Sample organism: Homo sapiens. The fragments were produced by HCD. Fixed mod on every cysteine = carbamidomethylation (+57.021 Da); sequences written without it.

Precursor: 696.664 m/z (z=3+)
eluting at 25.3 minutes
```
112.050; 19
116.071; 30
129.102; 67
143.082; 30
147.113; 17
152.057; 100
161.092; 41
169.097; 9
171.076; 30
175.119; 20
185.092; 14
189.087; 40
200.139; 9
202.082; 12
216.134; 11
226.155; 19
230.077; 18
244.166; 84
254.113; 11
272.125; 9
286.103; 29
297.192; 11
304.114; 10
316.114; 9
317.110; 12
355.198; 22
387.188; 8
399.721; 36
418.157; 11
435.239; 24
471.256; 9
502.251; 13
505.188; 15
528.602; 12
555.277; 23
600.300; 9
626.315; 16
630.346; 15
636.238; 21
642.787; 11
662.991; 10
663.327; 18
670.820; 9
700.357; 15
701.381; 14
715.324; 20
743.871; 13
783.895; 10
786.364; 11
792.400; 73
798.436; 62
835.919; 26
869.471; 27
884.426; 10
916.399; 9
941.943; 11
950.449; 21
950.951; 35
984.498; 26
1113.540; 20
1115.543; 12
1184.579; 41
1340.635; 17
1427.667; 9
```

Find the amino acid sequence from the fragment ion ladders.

The precursor sits at m/z 696.664 with charge 3+, so the neutral mass is 2086.970 Da.

The y-ion series, read from the C-terminus, with a start of 19.018 (water plus a proton):
y1 147.113: +128.095 = K
y2 244.166: +97.053 = P
y4 502.251: +258.085 = a gap consistent with E + E
y5 630.346: +128.095 = K
y6 701.381: +71.035 = A
y7 798.436: +97.055 = P
y8 869.471: +71.035 = A
y9 984.498: +115.027 = D
y10 1113.540: +129.042 = E
y11 1184.579: +71.039 = A
Going from the last y ion to the whole peptide (MH+): 903.40 = a stretch of undetermined residues

b ladder (N-terminus first), start = proton (1.007):
b2 189.087: +188.080 = perhaps G + M, or S + T (order unknown)
b3 304.114: +115.027 = D
b4 418.157: +114.043 = N
b5 505.188: +87.031 = S

Joining the ladders at b 505.188 and y 1184.579: 399.22 = a stretch of undetermined residues

Together the steps give {188.080}DNS{399.22}AEDAPAK{258.085}PK, with each open stretch written as its mass.

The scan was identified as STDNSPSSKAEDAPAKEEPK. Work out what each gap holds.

ST weighs 188.080, for the gap of 188.080.
PSSK weighs 399.212, for the gap of 399.22.
EE weighs 258.085, for the gap of 258.085.
The peptide's calculated mass is 2086.965 Da.

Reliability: 99%
Ion assignments: 129.102 (y1-H2O) | 147.113 (y1) | 161.092 (a2) | 169.097 (internal-AP) | 171.076 (b2-H2O) | 185.092 (internal-SP) | 189.087 (b2) | 200.139 (internal-KA) | 202.082 (internal-NS) | 216.134 (internal-SK) | 226.155 (y2-H2O) | 230.077 (internal-DN) | 244.166 (y2) | 254.113 (internal-SPS-H2O) | 272.125 (internal-SPS) | 286.103 (b3-H2O) | 297.192 (internal-PAK) | 304.114 (b3) | 316.114 (internal-AED) | 317.110 (internal-DNS) | 355.198 (y3-H2O) | 387.188 (internal-KEE) | 399.721 (y7++) | 418.157 (b4) | 435.239 (y8++) | 471.256 (internal-PSSKA) | 502.251 (y4) | 505.188 (b5) | 555.277 (internal-PAKEE) | 600.300 (internal-PSSKAE) | 630.346 (y5) | 700.357 (y13++) | 701.381 (y6) | 743.871 (y14++) | 792.400 (y15++) | 798.436 (y7) | 835.919 (y16++) | 869.471 (y8) | 884.426 (y17-NH3++) | 941.943 (y18-NH3++) | 950.449 (y18++) | 950.951 (y18++ isotope) | 984.498 (y9) | 1113.540 (y10) | 1184.579 (y11)